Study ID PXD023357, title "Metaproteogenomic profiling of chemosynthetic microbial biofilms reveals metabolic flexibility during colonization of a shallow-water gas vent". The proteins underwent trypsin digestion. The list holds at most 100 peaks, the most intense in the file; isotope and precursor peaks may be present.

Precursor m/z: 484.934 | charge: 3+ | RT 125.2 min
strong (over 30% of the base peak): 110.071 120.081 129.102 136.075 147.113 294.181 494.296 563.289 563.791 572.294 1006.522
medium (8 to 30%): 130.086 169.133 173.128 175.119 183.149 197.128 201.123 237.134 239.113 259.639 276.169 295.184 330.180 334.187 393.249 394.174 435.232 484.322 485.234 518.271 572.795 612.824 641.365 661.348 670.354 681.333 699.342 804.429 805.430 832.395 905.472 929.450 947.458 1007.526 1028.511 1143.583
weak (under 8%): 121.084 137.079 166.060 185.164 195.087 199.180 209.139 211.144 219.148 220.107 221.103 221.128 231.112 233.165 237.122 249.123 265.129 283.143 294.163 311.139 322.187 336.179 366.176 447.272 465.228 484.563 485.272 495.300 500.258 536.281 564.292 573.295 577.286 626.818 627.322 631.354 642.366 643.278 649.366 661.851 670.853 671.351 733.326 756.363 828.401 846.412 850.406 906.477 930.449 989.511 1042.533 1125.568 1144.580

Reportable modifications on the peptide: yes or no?
No.

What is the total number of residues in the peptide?
Residue count: 12.

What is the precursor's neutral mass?
Subtract 1.00728 from the m/z and multiply the result by 3: 1451.780 Da.

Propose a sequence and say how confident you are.
LPVHTTYFTVFK
Assignment confidence: firm, 99%

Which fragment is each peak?
ion	m/z
immonium H	110.071
immonium F	120.081
immonium F 13C	121.084
y1-H2O+	129.102
y1-NH3+	130.086
immonium Y	136.075
immonium Y 13C	137.079
y1+	147.113
int TV-CO	173.128
a2+	183.149
y3++	197.128
int TV	201.123
int VH-CO	209.139
b2+	211.144
int HT-H2O	221.103
int FT-CO	221.128
int FT-H2O	231.112
int VH	237.134
int HT	239.113
int FT	249.123
y2-H2O+	276.169
int YF-CO	283.143
y2+	294.181
y2+ 13C	295.184
int YF	311.139
int PVH	334.187
y3+	393.249
int PVHT	435.232
b4+	447.272
y4+	494.296
y4+ 13C	495.300
int PVHTT	536.281
y9-H2O++	563.289
y9-H2O++ 13C	563.791
y9-H2O++ 13C2	564.292
y9++	572.294
y9++ 13C	572.795
y9++ 13C2	573.295
y10-H2O++	612.824
b6-H2O+	631.354
y5+	641.365
y5+ 13C	642.366
b6+	649.366
y11-H2O++	661.348
y11-H2O++ 13C	661.851
y11++	670.354
y11++ 13C	670.853
y11++ 13C2	671.351
int PVHTTY	699.342
y6+	804.429
y6+ 13C	805.430
y7+	905.472
y7+ 13C	906.477
y8+	1006.522
y8+ 13C	1007.526
b9-H2O+	1042.533
y9-H2O+	1125.568
y9+	1143.583
y9+ 13C	1144.580

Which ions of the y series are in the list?
y1, y2, y3, y4, y5, y6, y7, y8, y9 and y11.

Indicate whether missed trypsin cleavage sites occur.
None were missed.

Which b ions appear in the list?
b2, b4 and b6.